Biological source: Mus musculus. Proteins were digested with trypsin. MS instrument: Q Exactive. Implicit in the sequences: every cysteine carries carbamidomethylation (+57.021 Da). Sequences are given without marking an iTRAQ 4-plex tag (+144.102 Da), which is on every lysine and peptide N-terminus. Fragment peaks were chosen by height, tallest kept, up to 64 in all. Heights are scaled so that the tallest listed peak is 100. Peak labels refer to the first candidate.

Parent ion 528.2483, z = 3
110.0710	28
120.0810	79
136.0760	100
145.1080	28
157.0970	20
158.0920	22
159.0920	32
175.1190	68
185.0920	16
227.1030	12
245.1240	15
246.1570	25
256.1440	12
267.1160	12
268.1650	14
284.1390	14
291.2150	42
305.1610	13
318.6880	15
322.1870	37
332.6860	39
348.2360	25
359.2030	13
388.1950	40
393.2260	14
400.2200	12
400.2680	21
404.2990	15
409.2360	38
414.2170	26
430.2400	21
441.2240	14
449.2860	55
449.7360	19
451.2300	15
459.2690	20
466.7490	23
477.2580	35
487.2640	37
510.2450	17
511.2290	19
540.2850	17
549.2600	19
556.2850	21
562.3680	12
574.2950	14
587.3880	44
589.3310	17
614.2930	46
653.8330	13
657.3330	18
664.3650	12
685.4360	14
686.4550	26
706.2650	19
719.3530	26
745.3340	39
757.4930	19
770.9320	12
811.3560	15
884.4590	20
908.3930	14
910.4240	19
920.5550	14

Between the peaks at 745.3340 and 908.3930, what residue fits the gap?
Gap of 163.0590 observed, consistent with residue mass 163.0633 for tyrosine (Y).

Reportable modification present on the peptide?
No modification to report.

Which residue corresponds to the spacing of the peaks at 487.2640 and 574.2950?
The difference is 87.0310, which corresponds to serine (S), residue mass 87.0320.

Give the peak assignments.
120.08 immonium F | 136.08 immonium Y | 145.11 whole tag | 158.09 y1-17 | 175.12 y1 | 305.16 y2-17 | 322.19 y2 | 388.20 b3 | 451.23 y3 | 459.27 a4 | 487.26 b4 | 556.29 b5-18 | 574.30 b5 | 614.29 y4 | 657.33 b6-18 | 745.33 y5 | 908.39 y6

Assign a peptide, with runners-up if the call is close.
  DAGVSTYMYEFR - almost certain

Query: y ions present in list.
y1, y2, y3, y4, y5 and y6.

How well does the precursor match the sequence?
The theoretical value, m/z 528.2491, yields a relative error of -1.6 ppm.